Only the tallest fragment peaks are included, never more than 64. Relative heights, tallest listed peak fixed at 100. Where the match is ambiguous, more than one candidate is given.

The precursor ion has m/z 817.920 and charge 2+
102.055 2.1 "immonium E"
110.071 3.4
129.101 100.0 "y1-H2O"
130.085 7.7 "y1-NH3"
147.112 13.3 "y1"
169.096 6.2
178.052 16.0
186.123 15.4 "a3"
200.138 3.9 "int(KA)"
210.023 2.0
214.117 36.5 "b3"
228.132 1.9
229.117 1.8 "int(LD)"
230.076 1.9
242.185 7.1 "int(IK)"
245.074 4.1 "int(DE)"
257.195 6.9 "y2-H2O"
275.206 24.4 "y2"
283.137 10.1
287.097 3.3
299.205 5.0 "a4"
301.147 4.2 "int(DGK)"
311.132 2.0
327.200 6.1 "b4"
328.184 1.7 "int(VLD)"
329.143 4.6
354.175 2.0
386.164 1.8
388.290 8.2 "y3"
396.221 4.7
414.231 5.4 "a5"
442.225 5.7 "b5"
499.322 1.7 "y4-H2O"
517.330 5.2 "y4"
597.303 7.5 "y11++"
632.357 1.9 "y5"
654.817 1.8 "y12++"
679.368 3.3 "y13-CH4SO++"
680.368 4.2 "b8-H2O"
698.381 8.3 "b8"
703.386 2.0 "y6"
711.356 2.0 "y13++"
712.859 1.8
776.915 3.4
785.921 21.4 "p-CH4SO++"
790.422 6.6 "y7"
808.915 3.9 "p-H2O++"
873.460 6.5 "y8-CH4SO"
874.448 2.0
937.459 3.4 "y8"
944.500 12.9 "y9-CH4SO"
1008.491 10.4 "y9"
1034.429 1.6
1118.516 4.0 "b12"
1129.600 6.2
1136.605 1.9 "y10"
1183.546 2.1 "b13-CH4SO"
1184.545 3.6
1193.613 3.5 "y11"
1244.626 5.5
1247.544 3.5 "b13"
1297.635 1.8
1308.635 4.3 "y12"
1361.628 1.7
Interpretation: GGVLDGKAM[+15.9949]SADEIKK, 0.99
Elemental formula: C68H119N19O25S; Calculated mass: 1633.8345 Da; Share of listed intensity explained: 81%; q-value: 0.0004; Observed mass: 1633.825 Da

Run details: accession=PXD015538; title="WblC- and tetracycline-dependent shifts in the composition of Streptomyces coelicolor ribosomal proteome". The sample comes from Streptomyces coelicolor A3(2). Sample details: strain: A3(2); material: 70S ribosome fraction; genotype: wblC deletion mutant; treatment: tetracycline; dose: 0.25 µg/ml; time: 2 h. Proteolysis: trypsin. Fragmentation: HCD; instrument: Q Exactive.